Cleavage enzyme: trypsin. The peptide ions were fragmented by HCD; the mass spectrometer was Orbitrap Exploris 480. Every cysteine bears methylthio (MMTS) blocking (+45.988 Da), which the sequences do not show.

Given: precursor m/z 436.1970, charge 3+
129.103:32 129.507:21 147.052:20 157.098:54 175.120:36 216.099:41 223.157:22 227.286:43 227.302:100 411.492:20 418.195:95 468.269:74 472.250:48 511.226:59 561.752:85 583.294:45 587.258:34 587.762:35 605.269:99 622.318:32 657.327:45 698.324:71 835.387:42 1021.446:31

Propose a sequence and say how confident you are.
1. PSTGEHDDGHVR (prob. 99%)

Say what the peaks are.
* 157.098 = a2
* 175.120 = y1
* 418.195 = y7²⁺
* 468.269 = y4
* 511.226 = y9²⁺
* 561.752 = y10²⁺
* 583.294 = y5
* 605.269 = y11²⁺
* 698.324 = y6
* 835.387 = y7
* 1021.446 = y9

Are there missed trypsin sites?
None present.